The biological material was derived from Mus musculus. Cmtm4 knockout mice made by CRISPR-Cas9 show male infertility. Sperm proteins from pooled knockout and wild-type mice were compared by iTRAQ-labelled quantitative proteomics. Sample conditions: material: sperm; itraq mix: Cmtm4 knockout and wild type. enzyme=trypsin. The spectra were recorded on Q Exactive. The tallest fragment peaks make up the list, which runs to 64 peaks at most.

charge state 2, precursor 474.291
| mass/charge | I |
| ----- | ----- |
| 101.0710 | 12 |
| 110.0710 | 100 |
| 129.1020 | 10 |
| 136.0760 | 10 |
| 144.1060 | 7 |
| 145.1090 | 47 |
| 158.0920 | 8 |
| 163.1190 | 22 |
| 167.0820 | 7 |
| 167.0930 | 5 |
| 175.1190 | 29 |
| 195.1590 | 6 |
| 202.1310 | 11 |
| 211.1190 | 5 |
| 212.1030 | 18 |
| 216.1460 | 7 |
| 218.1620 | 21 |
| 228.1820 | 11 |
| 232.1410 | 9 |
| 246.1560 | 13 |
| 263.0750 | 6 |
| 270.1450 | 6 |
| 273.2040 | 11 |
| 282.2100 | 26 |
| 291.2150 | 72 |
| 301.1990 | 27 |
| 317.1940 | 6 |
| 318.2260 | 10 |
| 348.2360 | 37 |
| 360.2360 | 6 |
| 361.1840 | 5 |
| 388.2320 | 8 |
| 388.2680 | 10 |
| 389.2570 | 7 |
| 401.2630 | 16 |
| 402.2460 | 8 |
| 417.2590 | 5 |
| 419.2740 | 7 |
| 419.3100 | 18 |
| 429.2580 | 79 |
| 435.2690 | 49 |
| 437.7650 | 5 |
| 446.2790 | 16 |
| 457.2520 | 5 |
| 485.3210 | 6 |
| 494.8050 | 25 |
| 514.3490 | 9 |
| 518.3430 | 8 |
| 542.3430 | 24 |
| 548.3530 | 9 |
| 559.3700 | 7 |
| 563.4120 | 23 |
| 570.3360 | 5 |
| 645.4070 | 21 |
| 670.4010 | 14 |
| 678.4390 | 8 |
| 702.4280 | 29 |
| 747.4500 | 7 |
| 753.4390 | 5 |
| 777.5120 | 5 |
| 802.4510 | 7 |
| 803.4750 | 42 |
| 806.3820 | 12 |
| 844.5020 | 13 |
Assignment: [+144.1021]-TGPLSGK[+144.1021]
Estimated confidence: firm
Alternative assignments: -
Formula: C36[13C]6H74N10[15N]2O12 | Theoretical neutral mass: 946.5691 Da | Intensity explained: 29% | Bond coverage: 6 of 6 | Stretches of unproven order: none
Annotation:
mz,ion
291.2150,y1
435.2690,y3
145.1090,whole tag
348.2360,y2
702.4280,y6
218.1620,a1
645.4070,y5
246.1560,b1
273.2040,y1-H2O
548.3530,y4
417.2590,y3-H2O